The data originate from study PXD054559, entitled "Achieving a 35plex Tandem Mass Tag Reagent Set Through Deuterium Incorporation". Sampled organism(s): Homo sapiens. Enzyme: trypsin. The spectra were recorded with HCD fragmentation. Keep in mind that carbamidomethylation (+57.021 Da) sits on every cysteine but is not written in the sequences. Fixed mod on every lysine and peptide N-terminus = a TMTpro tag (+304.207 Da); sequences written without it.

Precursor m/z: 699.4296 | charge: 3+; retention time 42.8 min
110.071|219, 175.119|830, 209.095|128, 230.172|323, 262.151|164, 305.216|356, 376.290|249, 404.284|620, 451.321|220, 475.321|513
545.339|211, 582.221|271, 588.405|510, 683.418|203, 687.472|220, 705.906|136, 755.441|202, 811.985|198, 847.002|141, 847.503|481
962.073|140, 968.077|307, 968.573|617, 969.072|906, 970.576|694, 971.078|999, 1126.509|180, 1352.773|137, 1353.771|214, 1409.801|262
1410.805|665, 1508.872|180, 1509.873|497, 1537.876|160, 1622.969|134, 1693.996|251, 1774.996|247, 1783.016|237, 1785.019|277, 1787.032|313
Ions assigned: 175.12 y1+, 404.28 b1+, 475.32 b2+, 588.41 b3+, 305.22 intact tag, 1409.80 y12+, 376.29 a1+, 687.47 b4+, 1353.77 y11+ iso1, 1508.87 y13+, 847.00 y15++, 1352.77 y11+
Proposed sequence: VAIVGGSGSGKSTIVR
Conf.: very likely, 90%
Molecular formula: C79[13C]14H164N22[15N]4O27
Share of listed intensity explained: 31%
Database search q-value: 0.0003
Protein match: Iron-sulfur clusters transporter ABCB7, mitochondrial (ABCB7, O75027)
Taxon: Homo sapiens
Stretches of unproven order: G6-V15